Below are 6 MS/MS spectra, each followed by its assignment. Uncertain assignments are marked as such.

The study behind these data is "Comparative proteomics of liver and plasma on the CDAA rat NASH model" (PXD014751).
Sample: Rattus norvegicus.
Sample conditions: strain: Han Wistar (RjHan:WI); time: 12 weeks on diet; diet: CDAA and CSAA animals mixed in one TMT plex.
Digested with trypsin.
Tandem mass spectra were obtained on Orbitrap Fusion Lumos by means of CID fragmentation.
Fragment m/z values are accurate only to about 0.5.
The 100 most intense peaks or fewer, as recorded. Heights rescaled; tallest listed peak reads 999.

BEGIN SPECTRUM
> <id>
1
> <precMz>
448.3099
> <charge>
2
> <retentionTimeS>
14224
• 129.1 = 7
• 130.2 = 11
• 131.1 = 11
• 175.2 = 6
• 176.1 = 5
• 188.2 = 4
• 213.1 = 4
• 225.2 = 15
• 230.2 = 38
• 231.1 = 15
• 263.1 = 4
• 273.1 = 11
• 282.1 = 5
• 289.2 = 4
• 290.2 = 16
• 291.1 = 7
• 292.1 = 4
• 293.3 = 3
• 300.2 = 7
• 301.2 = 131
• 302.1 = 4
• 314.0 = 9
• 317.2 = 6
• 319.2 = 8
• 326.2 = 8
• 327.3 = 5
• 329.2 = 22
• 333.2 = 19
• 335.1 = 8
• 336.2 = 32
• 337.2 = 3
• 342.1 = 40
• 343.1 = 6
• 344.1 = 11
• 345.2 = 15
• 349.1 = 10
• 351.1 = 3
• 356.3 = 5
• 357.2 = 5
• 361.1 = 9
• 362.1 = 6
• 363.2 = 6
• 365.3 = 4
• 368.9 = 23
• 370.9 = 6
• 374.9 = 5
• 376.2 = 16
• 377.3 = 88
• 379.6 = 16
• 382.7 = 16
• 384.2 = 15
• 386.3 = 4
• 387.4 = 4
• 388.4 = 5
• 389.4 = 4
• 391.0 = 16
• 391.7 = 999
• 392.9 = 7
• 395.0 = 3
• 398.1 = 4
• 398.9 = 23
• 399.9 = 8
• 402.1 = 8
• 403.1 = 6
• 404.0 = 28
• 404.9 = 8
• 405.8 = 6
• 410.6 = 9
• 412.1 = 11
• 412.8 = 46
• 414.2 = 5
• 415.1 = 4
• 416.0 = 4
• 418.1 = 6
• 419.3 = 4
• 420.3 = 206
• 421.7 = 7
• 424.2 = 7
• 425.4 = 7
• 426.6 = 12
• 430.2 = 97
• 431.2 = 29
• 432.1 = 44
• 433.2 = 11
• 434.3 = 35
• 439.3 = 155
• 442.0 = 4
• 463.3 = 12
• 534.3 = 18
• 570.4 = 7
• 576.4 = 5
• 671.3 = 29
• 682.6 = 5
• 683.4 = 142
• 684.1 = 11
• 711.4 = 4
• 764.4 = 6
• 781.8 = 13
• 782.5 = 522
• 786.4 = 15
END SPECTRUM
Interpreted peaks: -
Candidate sequences: unknown
Neutral mass: 894.605 Da

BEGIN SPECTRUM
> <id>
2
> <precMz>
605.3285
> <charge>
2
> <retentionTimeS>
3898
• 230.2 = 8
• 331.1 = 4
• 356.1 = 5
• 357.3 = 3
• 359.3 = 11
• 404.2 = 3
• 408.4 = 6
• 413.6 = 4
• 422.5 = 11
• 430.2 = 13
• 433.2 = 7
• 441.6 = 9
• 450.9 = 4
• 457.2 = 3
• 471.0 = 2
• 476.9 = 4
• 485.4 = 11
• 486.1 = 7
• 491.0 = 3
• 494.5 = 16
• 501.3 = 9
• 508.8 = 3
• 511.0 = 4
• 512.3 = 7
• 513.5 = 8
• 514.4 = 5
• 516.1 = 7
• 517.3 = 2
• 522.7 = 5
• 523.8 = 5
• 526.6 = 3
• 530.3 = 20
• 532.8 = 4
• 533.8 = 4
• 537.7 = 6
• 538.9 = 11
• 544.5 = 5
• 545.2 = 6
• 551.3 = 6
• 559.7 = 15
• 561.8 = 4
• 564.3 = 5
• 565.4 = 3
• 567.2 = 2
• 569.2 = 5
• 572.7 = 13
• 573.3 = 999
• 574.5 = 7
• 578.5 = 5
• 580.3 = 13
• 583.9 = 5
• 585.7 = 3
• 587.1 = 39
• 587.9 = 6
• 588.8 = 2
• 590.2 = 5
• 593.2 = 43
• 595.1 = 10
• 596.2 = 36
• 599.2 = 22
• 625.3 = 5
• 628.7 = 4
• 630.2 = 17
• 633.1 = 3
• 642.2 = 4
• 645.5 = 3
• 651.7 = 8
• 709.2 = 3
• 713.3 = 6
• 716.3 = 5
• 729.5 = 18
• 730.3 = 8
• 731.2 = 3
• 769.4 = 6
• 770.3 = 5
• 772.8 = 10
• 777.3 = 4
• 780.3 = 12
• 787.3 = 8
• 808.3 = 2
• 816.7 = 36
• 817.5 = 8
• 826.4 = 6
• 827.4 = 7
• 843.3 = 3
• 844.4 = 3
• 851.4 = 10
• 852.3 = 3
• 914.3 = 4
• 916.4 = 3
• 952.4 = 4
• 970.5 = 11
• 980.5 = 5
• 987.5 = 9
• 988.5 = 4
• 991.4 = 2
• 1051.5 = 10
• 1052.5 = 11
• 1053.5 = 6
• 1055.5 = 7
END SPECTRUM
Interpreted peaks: -
Candidate sequences: no confident match
Neutral mass: 1208.642 Da

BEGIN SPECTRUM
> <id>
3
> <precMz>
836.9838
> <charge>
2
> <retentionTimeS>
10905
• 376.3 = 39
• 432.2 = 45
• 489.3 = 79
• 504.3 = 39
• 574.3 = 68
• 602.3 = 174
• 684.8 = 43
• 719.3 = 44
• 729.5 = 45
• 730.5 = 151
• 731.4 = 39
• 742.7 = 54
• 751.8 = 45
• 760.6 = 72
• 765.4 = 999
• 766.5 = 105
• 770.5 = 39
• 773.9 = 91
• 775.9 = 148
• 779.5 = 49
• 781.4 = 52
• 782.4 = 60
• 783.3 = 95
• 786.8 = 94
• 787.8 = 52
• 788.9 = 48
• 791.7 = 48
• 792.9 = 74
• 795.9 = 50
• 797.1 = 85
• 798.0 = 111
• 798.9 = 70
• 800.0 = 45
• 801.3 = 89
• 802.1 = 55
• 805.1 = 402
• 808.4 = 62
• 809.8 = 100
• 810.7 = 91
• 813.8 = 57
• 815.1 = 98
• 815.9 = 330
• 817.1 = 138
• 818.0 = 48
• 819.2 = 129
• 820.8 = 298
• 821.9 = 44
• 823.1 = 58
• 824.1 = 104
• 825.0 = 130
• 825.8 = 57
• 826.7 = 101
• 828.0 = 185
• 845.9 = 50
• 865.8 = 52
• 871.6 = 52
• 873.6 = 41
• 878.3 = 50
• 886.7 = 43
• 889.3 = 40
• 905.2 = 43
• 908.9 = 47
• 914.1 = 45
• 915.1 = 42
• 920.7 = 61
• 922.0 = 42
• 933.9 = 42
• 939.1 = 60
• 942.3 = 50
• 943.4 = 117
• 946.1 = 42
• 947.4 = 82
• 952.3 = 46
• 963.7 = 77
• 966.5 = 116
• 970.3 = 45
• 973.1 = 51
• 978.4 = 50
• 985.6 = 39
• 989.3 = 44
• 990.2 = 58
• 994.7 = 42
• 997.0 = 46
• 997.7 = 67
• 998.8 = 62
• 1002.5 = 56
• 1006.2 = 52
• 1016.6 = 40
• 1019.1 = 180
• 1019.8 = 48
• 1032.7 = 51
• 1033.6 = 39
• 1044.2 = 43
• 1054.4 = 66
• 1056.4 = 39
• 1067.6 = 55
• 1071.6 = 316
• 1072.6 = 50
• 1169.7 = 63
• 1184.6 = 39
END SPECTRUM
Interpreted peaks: 376.3 (y1); 504.3 (y2); 730.5 (y4); 1071.6 (y7); 1184.6 (y8); 432.2 (b2); 489.3 (b3); 602.3 (b4); 943.4 (b7); 1169.7 (b9); 574.3 (a4); 828.0 (p-18^2+); 731.4 (y4 isotope); 1072.6 (y7 isotope)
Candidate sequences:
* [+229.1629]-AMGLPEDLIQK[+229.1629], 90%
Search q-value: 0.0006
Taxon: Rattus norvegicus
Neutral mass: 1671.953 Da

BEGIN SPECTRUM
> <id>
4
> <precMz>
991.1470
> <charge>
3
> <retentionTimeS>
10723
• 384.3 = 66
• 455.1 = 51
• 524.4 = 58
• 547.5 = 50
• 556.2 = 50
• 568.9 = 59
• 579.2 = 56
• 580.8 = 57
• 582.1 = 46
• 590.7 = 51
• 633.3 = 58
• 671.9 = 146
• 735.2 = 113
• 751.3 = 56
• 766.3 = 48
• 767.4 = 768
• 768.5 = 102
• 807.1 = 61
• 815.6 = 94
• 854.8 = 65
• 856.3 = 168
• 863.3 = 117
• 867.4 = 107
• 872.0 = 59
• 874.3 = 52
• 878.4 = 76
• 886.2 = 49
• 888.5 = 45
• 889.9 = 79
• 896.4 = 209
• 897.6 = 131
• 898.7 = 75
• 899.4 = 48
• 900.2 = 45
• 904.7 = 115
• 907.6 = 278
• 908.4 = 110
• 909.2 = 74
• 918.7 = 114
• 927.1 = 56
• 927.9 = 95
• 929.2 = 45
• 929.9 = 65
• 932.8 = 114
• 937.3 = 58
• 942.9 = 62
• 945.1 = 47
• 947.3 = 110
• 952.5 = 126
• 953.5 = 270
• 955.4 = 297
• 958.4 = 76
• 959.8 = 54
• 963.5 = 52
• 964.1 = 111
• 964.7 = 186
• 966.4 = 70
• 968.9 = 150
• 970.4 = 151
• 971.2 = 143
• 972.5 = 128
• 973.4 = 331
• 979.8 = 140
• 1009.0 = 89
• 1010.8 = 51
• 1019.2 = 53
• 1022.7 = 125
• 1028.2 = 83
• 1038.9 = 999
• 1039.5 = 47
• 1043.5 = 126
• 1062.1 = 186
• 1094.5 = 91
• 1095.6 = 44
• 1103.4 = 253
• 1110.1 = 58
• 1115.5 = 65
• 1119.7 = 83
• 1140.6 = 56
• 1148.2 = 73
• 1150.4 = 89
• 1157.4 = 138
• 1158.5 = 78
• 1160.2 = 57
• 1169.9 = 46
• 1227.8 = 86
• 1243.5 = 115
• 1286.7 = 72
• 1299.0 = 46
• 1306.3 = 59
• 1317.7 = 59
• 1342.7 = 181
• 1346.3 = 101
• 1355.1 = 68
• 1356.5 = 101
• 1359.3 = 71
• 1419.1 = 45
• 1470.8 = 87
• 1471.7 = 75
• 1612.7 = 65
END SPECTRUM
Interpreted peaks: 767.4 (y4); 896.4 (y5); 1043.5 (y6); 1157.4 (y7); 1286.7 (y8); 751.3 (y10^2+); 815.6 (y11^2+); 952.5 (b6); 1115.5 (b7); 1243.5 (b8); 1342.7 (b9); 671.9 (b9^2+); 1470.8 (b10); 964.7 (b14^2+); 1038.9 (b15^2+); 1103.4 (b16^2+); 878.4 (y5-18); 1140.6 (y7-17); 768.5 (y4 isotope); 1158.5 (y7 isotope); 1471.7 (b10 isotope)
Candidate sequences:
* [+42.0106]-M[+15.9949]NFSGK[+229.1629]YQVQSQENFEPFM[+15.9949]K[+229.1629], 99%
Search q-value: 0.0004
Taxon: Rattus norvegicus
Neutral mass: 2970.419 Da

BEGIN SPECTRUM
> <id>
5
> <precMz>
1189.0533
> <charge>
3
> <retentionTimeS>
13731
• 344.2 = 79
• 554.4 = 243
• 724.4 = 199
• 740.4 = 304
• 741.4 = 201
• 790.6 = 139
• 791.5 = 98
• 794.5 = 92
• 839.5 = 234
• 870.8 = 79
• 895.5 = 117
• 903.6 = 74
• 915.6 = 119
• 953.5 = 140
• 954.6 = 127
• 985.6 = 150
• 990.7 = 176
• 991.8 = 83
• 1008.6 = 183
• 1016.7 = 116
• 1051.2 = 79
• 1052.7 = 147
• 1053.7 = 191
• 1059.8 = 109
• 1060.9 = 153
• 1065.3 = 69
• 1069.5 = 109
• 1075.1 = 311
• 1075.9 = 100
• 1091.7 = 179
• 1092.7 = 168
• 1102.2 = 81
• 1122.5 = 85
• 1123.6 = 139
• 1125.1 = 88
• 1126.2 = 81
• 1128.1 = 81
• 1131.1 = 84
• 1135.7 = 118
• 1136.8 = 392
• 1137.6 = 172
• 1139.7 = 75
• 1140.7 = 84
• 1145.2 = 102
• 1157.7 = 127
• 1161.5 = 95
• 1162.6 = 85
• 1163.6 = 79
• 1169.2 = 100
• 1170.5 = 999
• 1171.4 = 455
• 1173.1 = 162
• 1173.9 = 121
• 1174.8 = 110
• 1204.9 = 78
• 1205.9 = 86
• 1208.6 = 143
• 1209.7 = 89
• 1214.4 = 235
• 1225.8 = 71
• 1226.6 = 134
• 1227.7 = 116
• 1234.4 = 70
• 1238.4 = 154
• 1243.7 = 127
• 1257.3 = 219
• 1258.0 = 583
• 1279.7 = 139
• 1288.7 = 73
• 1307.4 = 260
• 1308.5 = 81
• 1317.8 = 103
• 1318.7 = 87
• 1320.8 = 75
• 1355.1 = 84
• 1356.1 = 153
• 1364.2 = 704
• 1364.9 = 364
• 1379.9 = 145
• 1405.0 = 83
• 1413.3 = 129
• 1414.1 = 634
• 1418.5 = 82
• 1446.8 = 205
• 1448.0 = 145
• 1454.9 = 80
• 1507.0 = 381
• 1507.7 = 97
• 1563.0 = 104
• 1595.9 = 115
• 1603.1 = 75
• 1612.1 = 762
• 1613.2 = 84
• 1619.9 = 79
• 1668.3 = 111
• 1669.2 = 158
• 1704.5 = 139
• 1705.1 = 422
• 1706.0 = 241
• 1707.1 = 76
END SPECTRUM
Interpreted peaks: 790.6 (y3); 903.6 (y4); 990.7 (y5); 1091.7 (y6); 1204.9 (y7); 1317.8 (y8); 1446.8 (y9); 1016.7 (y12^2+); 1170.5 (y15^2+); 1257.3 (y17^2+); 1364.2 (y19^2+); 1413.3 (y20^2+); 1563.0 (y22^2+); 1075.1 (y23^3+); 344.2 (b1); 554.4 (b3); 740.4 (b4); 839.5 (b5); 953.5 (b6); 1052.7 (b7); 1139.7 (b8); 1226.6 (b9); 1125.1 (b16^2+); 1288.7 (b19^2+); 1595.9 (b23^2+); 1051.2 (b15-18^2+); 991.8 (y5 isotope); 1227.7 (b9 isotope); 1318.7 (y8 isotope); 1448.0 (y9 isotope)
Candidate sequences:
* [+229.1629]-NPLWVNVSSPPLLK[+229.1629]DELLTSLGK[+229.1629]K[+229.1629], 99%
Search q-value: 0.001
Taxon: Rattus norvegicus
Neutral mass: 3564.138 Da

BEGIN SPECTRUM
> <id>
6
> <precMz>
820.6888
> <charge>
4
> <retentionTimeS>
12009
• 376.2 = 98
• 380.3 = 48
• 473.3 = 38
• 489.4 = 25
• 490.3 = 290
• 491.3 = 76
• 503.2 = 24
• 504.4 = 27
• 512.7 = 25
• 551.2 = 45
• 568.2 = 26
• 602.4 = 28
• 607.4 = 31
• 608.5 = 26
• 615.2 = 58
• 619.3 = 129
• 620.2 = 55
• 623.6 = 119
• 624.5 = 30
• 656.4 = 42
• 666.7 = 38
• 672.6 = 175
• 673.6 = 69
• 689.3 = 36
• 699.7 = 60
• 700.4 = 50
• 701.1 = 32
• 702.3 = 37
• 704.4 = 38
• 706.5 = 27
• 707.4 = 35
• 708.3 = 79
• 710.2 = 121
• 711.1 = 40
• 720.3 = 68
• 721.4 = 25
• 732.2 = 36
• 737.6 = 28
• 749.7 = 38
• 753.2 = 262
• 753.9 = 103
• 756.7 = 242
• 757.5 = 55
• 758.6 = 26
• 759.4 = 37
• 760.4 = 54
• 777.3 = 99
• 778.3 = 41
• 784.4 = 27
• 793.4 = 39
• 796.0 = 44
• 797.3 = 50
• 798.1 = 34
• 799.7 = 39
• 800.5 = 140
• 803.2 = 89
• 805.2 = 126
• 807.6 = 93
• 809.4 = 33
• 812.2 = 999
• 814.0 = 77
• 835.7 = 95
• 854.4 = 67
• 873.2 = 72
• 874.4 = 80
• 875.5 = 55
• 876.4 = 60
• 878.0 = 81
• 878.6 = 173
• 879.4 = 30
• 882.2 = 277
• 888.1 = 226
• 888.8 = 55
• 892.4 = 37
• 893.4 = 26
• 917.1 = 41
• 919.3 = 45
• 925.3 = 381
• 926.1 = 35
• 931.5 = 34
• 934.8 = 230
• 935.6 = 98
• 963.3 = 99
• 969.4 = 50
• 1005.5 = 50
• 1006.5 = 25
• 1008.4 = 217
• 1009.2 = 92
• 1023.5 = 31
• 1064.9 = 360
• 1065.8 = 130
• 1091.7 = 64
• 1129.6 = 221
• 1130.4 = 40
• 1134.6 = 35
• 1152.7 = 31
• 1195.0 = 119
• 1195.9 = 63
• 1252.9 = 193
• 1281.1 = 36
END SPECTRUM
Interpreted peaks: 376.2 (y1); 490.3 (y2); 619.3 (y3); 720.3 (y4); 777.3 (y5); 892.4 (y6); 784.4 (b5); 756.7 (b9^2+); 878.0 (b11^2+); 934.8 (b12^2+); 1008.4 (b13^2+); 1064.9 (b14^2+); 1129.6 (b15^2+); 1195.0 (b16^2+); 925.3 (b12-18^2+); 491.3 (y2 isotope); 620.2 (y3 isotope); 721.4 (y4 isotope); 778.3 (y5 isotope); 893.4 (y6 isotope)
Candidate sequences:
* [+229.1629]-LNVVEQEK[+229.1629]IDQLM[+15.9949]IEMDGTENK[+229.1629], 99%
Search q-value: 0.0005
Neutral mass: 3278.726 Da